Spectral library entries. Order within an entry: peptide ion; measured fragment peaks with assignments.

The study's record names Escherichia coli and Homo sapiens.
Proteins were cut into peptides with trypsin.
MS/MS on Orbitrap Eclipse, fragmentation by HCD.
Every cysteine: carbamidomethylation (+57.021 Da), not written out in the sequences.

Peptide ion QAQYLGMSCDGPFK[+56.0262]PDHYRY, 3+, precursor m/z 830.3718
(850.383, 100) "y6+"
(311.135, 59) "b3-NH3+"
(1190.641, 48)
(943.404, 31) "y15++"
(638.304, 30) "y4+"
(140.107, 22)
(1335.646, 21) "y10+"
(199.180, 19)
(668.328, 18) "y10++"
(474.199, 17) "b4-NH3+"
(328.162, 16) "b3+"
(341.218, 16)
(849.372, 14) "y13++"
(136.075, 14) "imm(Y)"
(200.103, 13) "b2+"
(999.946, 13) "y16++"
(1034.505, 13) "y7+"
(1278.624, 12) "y9+"
(227.175, 12)
(155.081, 11) "int(GP)"
(1447.658, 11)
(244.092, 10)
(1433.725, 10)
(129.102, 10)
(181.551, 10)
(595.825, 10)
(666.346, 10)
(1081.477, 10) "y17++"
(821.932, 10)
(446.204, 10)
(501.246, 9) "y3+"
(172.108, 9) "a2+"
(824.370, 9) "parent-H2O+++"
(921.503, 9)
(185.164, 9)
(182.092, 8) "b2-H2O+"
(425.696, 8) "y6++"
(1454.619, 7)
(1181.561, 7)
(249.160, 7)
Probability: 90%